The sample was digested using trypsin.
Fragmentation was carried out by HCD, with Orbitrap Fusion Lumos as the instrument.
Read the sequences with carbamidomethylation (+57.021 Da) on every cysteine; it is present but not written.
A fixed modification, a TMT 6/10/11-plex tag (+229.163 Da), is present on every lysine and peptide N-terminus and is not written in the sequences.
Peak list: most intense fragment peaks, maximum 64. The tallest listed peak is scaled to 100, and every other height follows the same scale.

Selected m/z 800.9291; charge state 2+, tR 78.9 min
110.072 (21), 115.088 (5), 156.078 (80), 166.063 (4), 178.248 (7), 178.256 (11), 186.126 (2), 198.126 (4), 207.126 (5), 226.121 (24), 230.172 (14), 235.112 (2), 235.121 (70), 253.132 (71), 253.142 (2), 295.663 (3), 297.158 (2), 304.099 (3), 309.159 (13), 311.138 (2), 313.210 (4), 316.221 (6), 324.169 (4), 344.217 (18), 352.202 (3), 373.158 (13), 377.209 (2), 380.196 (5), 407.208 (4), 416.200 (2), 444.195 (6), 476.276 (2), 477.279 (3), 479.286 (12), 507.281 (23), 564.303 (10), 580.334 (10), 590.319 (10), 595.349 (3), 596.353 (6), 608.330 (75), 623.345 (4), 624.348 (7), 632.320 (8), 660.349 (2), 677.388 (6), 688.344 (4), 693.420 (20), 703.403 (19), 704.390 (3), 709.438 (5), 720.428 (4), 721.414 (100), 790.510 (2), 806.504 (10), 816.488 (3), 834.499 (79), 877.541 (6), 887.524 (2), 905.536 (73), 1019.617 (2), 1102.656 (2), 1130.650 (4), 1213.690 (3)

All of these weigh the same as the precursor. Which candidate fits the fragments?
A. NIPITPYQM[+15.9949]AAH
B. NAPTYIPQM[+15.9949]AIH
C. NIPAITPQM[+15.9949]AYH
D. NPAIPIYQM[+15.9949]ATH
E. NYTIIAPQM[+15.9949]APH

E, NYTIIAPQM[+15.9949]APH. In terms of matched b and y ions, the counts are 2 for A, 2 for B, 2 for C, 2 for D and 10 for E.

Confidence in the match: 99%
Interpreted peaks:
b4: 721.414
y1: 156.078
b5: 834.499
b3: 608.330
b6: 905.536
y2: 253.132
y2-H2O: 235.121
internal PQ: 226.121
b2: 507.281
H immonium: 110.072
a4: 693.420
b4-H2O: 703.403
b1: 344.217
cleaved tag: 230.172
internal PQM[+15.9949]: 373.158
a2: 479.286
a5: 806.504
a3: 580.334
b3-H2O: 590.319
y6-CH4SO: 632.320
internal APQM[+15.9949]: 444.195
a6: 877.541
a1: 316.221
b8: 1130.650
internal PQ-CO: 198.126
y4-CH4SO: 407.208
y3: 324.169
b5-H2O: 816.488
b4-NH3: 704.390
b9-CH4SO: 1213.690
a8: 1102.656
internal APQ: 297.158
b6-H2O: 887.524